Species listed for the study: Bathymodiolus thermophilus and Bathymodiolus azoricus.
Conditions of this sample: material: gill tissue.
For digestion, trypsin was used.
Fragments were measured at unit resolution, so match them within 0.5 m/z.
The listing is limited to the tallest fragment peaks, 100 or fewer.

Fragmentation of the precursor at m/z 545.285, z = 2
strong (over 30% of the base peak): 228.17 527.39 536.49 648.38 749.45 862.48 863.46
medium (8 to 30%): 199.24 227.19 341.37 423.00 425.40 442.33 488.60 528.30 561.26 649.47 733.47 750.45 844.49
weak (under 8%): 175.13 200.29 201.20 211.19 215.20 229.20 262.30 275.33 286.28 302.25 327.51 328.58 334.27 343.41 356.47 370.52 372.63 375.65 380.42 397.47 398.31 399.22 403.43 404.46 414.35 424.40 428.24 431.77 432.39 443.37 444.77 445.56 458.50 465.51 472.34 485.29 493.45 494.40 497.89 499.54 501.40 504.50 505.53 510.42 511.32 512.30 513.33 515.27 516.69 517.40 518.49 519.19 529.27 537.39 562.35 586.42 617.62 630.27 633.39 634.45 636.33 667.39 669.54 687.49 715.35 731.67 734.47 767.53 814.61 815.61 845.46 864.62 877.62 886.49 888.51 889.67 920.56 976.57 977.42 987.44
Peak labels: {"y1": 175.13, "b2-NH3": 211.19, "b2": 228.17, "b3": 341.37, "a4": 414.35, "y8-H2O++": 423.00, "b4-H2O": 424.40, "b4-NH3": 425.40, "b4": 442.33, "b4 iso1": 443.37, "y9++": 488.60, "b5-H2O": 511.32, "b5-NH3": 512.30, "b5-NH3 iso1": 513.33, "precursor-H2O++": 536.49, "y5": 561.26, "y5 iso1": 562.35, "b6": 586.42, "y6": 648.38, "y6 iso1": 649.47, "b7": 687.49, "y7": 749.45, "y7 iso1": 750.45, "y8-H2O": 844.49, "y8": 862.48, "y8 iso1": 863.46, "y9": 976.57, "y9 iso1": 977.42}
Possible sequences:
  INITSGTNNR (confidence 99%)
Formula: C43H76N16O17
Theoretical neutral mass: 1088.5574 Da
Intensity explained: 64%
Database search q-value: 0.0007
Order not shown by the fragments: none